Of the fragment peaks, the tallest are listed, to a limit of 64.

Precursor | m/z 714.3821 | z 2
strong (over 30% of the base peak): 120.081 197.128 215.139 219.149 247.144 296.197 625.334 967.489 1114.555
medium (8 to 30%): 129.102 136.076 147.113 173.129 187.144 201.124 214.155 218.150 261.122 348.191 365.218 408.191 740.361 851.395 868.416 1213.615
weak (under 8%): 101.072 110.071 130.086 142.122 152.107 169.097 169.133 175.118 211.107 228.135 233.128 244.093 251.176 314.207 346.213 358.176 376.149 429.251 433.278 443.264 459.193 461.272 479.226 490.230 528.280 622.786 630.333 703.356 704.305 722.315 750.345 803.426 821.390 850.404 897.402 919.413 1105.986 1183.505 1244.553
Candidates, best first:
#1 LTVFVQDPYFAK, probability 0.99
Calculated monoisotopic mass: 1426.7497 Da
Intensity explained: 88%
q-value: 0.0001
Explained peaks:
101.072: immonium Q
120.081: immonium F
129.102: y1-H2O
130.086: y1-NH3
136.076: immonium Y
147.113: y1
187.144: a2
197.128: b2-H2O
201.124: y2-NH3
215.139: b2
218.150: y2
219.149: internal-VF-CO
228.135: internal-VQ
233.128: internal-PY-CO
244.093: internal-QD
247.144: internal-VF
261.122: internal-PY
296.197: b3-H2O
314.207: b3
346.213: internal-VFV
348.191: y3-NH3
365.218: y3
376.149: internal-DPY
408.191: internal-PYF
433.278: a4
443.264: b4-H2O
461.272: b4
479.226: internal-PYFA
490.230: internal-FVQD
528.280: y4
625.334: y5
740.361: y6
803.426: b7
850.404: y7-H2O
851.395: y7-NH3
868.416: y7
967.489: y8
1114.555: y9
1213.615: y10

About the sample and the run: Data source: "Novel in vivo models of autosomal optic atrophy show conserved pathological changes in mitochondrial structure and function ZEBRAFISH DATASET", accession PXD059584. Sample organism: Danio rerio. Sample details: material: larval heads. Digestion was done with trypsin. The spectra were recorded on Q Exactive. Charge deconvolution was applied to those fragments whose charge was readable.